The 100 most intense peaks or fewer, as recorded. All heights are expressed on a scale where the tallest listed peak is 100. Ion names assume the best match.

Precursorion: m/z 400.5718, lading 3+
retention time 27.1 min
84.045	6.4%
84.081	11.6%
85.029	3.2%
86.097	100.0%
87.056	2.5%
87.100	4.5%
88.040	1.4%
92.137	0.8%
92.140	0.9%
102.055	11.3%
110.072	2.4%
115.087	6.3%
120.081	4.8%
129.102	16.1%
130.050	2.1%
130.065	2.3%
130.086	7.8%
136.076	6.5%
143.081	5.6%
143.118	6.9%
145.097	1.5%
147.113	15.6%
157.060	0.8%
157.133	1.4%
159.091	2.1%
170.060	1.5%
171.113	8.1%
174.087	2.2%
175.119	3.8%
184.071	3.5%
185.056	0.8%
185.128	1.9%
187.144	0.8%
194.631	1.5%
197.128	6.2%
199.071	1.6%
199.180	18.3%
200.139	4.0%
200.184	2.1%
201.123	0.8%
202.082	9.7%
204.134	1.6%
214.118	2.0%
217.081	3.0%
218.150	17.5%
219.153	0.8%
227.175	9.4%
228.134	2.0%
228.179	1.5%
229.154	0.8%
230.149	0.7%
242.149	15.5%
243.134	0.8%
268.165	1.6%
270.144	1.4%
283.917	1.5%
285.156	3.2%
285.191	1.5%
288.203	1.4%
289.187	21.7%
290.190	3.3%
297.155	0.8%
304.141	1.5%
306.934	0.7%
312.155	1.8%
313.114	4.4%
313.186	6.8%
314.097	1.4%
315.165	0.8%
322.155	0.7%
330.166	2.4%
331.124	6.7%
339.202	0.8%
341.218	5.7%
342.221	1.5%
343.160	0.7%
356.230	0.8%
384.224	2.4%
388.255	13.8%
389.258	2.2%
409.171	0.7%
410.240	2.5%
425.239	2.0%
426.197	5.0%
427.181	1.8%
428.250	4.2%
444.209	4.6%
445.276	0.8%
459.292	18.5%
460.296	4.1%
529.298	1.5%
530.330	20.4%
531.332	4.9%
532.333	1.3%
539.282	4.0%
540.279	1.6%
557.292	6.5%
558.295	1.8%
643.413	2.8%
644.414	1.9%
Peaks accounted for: 86.10 -> immonium L/I, 289.19 -> y3, 530.33 -> y6, 459.29 -> y5, 199.18 -> a2, 218.15 -> y2, 129.10 -> y1-H2O, 147.11 -> y1, 242.15 -> internal AAV, 388.26 -> y4, 84.08 -> immonium K-NH3, 102.06 -> immonium E, 202.08 -> internal NS, 227.18 -> b2, 171.11 -> internal AV, 130.09 -> y1-NH3, 143.12 -> internal AV-CO, 313.19 -> internal AAVA, 331.12 -> internal NSE, 557.29 -> b5, 84.05 -> immonium E-H2O, 115.09 -> internal AA-CO, 341.22 -> b3, 143.08 -> internal AA, 531.33 -> y6 isotope, 444.21 -> internal INSE, 87.10 -> immonium L/I isotope, 313.11 -> internal NSE-H2O, 428.25 -> b4, 460.30 -> y5 isotope, 200.14 -> y2-H2O, 539.28 -> b5-H2O, 184.07 -> internal NS-H2O, 290.19 -> y3 isotope, 217.08 -> internal SE, 643.41 -> y7, 87.06 -> immonium N, 410.24 -> b4-H2O, 330.17 -> internal SEI, 174.09 -> internal NS-CO, 389.26 -> y4 isotope, 200.18 -> a2 isotope, 228.13 -> internal IN, 644.41 -> y7 isotope, 185.13 -> internal IA, 558.30 -> b5 isotope, 312.16 -> internal SEI-H2O, 199.07 -> internal SE-H2O, 194.63 -> y4 2+, 145.10 -> y3 2+, 342.22 -> b3 isotope, 529.30 -> a5, 228.18 -> b2 isotope, 157.13 -> internal IA-CO, 532.33 -> y6 2nd isotope, 315.17 -> internal INS, 243.13 -> internal EI, 219.15 -> y2 isotope, 297.16 -> internal INS-H2O, 201.12 -> y2-NH3, 230.15 -> y5 2+
First choice: LINSEIAAVAAK [confident, 99%]
Theoretical neutral mass: 1198.6921 Da
Share of listed intensity explained: 86%
From protein: Pyridoxal 5'-phosphate synthase subunit PdxS (pdxS, C7GBJ9)
Residues: 170-181

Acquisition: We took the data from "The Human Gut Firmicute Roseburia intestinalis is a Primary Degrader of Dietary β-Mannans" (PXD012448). This sample is of Roseburia intestinalis L1-82 origin. Conditions of this sample: strain: L1-82; genome: PRJNA30005; medium: YCFA with 0.5% glucose; time: mid-exponential phase. The peptides result from digestion with trypsin. Which instrument and fragmentation? Q Exactive and HCD.